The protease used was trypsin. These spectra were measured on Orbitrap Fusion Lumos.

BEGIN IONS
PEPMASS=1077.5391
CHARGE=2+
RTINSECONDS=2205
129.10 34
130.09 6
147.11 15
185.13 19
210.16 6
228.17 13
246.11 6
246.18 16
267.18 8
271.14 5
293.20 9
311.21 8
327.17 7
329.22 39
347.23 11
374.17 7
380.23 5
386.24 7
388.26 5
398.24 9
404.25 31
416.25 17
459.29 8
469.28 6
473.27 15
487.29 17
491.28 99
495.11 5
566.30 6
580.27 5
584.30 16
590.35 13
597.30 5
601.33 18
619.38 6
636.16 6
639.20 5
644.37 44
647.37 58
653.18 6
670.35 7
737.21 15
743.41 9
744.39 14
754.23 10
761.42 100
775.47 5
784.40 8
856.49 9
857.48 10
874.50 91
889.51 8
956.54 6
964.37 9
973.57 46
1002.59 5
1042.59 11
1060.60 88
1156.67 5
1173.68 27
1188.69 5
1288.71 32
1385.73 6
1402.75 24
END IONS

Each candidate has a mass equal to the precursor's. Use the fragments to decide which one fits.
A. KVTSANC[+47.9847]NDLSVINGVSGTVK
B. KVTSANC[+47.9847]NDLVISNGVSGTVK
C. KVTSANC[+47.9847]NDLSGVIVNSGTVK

Best fit: A
b and y ions matched: 19 for A, 17 for B and 15 for C.

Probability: 90%
Identified fragments:
129.10,y1-H2O
130.09,y1-NH3
147.11,y1
210.16,b2-H2O
228.17,b2
246.11,SGT internal
246.18,y2
271.14,NGV internal
311.21,b3-H2O
329.22,b3
347.23,y3
374.17,TSAN internal
386.24,y4-H2O
388.26,a4
398.24,b4-H2O
404.25,y4
416.25,b4
459.29,a5
469.28,b5-H2O
473.27,y5-H2O
487.29,b5
491.28,y5
495.11,NC[+47.9847]ND internal
584.30,b6-NH3
590.35,y6
601.33,b6
647.37,y7
743.41,y8-H2O
744.39,y8-NH3
761.42,y8
856.49,y9-H2O
857.48,y9-NH3
874.50,y9
956.54,y10-NH3
964.37,b9-NH3
973.57,y10
1042.59,y11-H2O
1060.60,y11
1156.67,y12-NH3
1173.68,y12
1288.71,y13
1385.73,y14-NH3
1402.75,y14